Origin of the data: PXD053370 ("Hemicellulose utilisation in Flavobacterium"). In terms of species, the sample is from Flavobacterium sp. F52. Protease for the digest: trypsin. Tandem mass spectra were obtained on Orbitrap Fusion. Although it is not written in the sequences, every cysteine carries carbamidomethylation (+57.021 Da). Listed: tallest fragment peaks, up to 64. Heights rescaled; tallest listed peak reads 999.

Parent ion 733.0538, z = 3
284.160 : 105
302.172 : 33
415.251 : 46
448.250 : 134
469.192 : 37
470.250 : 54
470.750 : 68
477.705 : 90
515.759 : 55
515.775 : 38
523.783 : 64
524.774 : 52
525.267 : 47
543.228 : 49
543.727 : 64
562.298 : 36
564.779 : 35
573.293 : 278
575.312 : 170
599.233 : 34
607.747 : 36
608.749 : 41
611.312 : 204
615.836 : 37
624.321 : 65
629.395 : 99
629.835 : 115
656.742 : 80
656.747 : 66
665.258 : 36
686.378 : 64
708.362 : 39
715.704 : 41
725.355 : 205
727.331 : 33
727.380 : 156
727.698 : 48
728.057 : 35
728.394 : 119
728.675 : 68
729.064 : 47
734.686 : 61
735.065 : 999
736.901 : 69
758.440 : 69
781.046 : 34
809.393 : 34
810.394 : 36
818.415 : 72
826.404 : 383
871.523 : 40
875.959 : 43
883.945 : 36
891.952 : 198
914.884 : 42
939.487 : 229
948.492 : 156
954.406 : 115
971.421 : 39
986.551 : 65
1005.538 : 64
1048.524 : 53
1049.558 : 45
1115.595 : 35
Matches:
#1 TSIIFDKNEPIITNYATTR | 0.99
Modified residues: none | Chemical formula: C98H157N25O32 | Calculated mass: 2196.1426 Da | Intensity explained: 49% | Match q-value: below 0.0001 | Order not shown by the fragments: T1-I3, D6-E9, A16-R19
Annotation: 448.250 (y(4)), 611.312 (y(5)), 725.355 (y(6)), 826.404 (y(7)), 939.487 (y(8)), 470.250 (y(8)^2+), 575.312 (y(10)^2+), 818.415 (y(14)^2+), 891.952 (y(15)^2+), 948.492 (y(16)^2+), 302.172 (b(3)), 415.251 (b(4)), 1048.524 (b(9)), 573.293 (b(10)^2+), 629.835 (b(11)^2+), 686.378 (b(12)^2+), 736.901 (b(13)^2+), 284.160 (b(3)-H2O), 515.759 (b(9)-H2O^2+), 564.779 (b(10)-NH3^2+), 728.394 (b(13)-NH3^2+), 727.380 (prec-NH3^3+)
Likely co-fragmented peptide: YRYENNNMEDLEQQLIK/3 at m/z 734.02, with 629.395 (y(5)), 758.440 (y(6)), 871.523 (y(7)), 954.406 (b(7)), 986.551 (y(8)), 1115.595 (y(9))